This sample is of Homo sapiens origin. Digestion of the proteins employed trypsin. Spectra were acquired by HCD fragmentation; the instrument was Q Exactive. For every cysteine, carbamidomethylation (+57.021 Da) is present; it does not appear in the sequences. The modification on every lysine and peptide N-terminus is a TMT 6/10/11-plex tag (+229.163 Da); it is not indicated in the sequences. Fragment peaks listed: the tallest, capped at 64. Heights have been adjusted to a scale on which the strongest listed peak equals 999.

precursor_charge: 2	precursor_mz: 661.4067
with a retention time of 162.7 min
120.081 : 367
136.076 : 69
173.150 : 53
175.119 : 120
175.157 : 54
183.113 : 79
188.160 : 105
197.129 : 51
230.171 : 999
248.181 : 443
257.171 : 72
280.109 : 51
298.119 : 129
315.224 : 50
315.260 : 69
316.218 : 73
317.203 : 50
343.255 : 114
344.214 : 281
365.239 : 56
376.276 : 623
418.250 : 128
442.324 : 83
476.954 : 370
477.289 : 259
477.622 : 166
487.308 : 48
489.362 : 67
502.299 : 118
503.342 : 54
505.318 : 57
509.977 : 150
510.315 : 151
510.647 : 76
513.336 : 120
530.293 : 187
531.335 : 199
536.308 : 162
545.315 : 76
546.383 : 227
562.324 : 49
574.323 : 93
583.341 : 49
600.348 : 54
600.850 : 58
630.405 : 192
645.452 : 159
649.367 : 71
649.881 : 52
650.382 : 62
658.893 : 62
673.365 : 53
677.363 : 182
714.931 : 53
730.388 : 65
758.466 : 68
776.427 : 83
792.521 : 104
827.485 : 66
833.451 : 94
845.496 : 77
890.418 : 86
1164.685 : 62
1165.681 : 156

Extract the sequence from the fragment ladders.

A neutral mass of 1320.799 Da follows from the precursor at m/z 661.4067 with charge 2+.

The y series goes from the C-terminus, and its starting value is water plus a proton (19.018):
y1 376.276: +357.258 = K(+229.16)
y2 489.362: +113.086 = L/I
y3 546.383: +57.021 = G
y4 645.452: +99.069 = V
y5 792.521: +147.069 = F
The whole peptide (MH+) lies 529.29 above the last y ion, matching possibly H + Y, or N + W, after taking off the terminal +229.16 (order not shown)

b-ion ladder, read starting at the N-terminus, from a single proton (1.007):
b1 344.214: +343.207 = N with the terminal +229.16
b2 530.293: +186.079 = W
b3 677.363: +147.070 = F
b4 776.427: +99.064 = V
b5 833.451: +57.024 = G
From the final b ion to the whole peptide (MH+ minus water): 470.34 = possibly K(+229.16) + L/I (order not shown)

With a calculated mass of 1320.796 Da, NWFVGLK is the matched peptide. Note that the steps do not separate L from I.

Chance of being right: 0.99
Annotation:
imm. F 120.08
cleaved tag 230.17
a(1)+ 316.22
b(1)+ 344.21
y(1)+ 376.28
y(2)+ 489.36
a(2)+ 502.30
b(2)+ 530.29
y(3)+ 546.38
y(4)+ 645.45
a(3)+ 649.37
b(3)+ 677.36
b(4)+ 776.43
y(5)+ 792.52
b(5)+ 833.45